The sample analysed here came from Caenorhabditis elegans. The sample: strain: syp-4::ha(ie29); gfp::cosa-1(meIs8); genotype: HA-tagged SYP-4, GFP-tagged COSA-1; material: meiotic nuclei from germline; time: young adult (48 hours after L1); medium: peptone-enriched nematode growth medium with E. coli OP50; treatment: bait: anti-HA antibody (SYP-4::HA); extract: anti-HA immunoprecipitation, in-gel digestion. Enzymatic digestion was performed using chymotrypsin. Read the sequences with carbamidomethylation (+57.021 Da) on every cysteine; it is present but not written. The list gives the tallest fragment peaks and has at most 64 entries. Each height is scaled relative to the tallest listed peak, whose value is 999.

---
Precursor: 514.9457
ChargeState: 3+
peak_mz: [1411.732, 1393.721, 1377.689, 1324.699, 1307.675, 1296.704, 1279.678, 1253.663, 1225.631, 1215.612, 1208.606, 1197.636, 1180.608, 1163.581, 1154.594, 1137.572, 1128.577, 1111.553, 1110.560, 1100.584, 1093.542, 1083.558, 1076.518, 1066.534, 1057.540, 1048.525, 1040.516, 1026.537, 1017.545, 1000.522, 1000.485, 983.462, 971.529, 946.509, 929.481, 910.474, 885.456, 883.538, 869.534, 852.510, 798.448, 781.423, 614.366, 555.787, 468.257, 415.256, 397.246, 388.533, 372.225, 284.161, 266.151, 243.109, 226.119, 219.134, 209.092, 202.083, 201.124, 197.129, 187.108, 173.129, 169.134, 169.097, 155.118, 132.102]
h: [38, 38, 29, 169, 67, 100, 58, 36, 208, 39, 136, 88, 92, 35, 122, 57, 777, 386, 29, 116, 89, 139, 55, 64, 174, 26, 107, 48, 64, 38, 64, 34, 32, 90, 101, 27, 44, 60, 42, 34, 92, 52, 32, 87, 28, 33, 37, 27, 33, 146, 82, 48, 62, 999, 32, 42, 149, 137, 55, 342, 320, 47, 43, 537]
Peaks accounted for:
m/z 132.102: y1 +L
m/z 219.134: y2 +S
m/z 415.256: y4 +PV
m/z 372.225: b3 +KDK
m/z 614.366: b5 +NK
m/z 929.481: b8 +NSN
m/z 1057.540: b9 +Q
m/z 1128.577: b10 +A
m/z 1225.631: b11 +P
m/z 1324.699: b12 +V
m/z 1411.732: b13 +S
m/z 201.124: y2-18
m/z 397.246: y4-18
m/z 226.119: b2-18
m/z 468.257: b4-18
m/z 1040.516: b9-17
m/z 1110.560: b10-18
m/z 1111.553: b10-17
m/z 555.787: b10-18^2
m/z 1208.606: b11-17
m/z 1307.675: b12-17
m/z 1393.721: b13-18
m/z 1100.584: a10
m/z 1197.636: a11
m/z 1296.704: a12
m/z 169.097: int. AP
m/z 169.134: int. PV-28
m/z 187.108: int. VS
m/z 197.129: int. PV
m/z 202.083: int. NS
m/z 243.109: int. NQ
m/z 266.151: int. PVS-18
m/z 284.161: int. PVS
Leading candidate: KDKNKNSNQAPVSL (0.99)
Modifications: none; Molecular formula: C64H111N21O23; Intensity explained: 73%; Bonds covered: 8 of 13; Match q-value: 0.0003; Neutral mass: 1541.815 Da